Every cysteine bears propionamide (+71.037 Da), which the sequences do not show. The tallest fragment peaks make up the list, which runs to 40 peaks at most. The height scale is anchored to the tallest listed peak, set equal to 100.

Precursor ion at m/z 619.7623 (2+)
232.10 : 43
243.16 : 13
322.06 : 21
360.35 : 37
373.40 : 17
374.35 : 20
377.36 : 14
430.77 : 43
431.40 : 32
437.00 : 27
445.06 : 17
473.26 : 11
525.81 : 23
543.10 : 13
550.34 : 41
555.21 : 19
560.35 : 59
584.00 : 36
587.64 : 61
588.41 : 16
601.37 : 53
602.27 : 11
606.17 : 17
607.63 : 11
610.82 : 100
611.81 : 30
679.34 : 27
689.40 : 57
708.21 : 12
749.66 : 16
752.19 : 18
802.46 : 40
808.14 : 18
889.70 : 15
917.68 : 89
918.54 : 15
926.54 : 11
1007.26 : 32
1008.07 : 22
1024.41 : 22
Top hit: M[Oxidation]CDLEEAQGR
Probability correct: 0.99
Mods: oxidation on M1
Chemical formula: C47H79N15O20S2
Calculated monoisotopic mass: 1237.5067 Da
Precursor error: +2.7 ppm
Protein: Dihydroxyacetone kinase subunit DhaK (CPZ25_014550, A0A4P9CD33)
Residues: 29-38
Measured neutral mass: 1237.510 Da
Order not fixed by the main ion series: M1-C2, G9-R10
Matched peaks: [(232.10, "y2"), (322.06, "b2"), (360.35, "y3"), (431.40, "y4"), (437.00, "b3"), (550.34, "b4"), (560.35, "y5"), (610.82, "precursor-H2O²⁺"), (679.34, "b5"), (689.40, "y6"), (802.46, "y7"), (808.14, "b6"), (917.68, "y8"), (918.54, "y8 M+1"), (1007.26, "b8"), (1008.07, "b8 M+1")]

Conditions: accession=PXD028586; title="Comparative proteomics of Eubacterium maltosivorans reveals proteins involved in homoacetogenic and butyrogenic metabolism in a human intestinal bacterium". Origin (species): Eubacterium maltosivorans. Enzyme: trypsin. Acquired on LTQ Orbitrap with CID. Fragment tolerance: 0.5 m/z.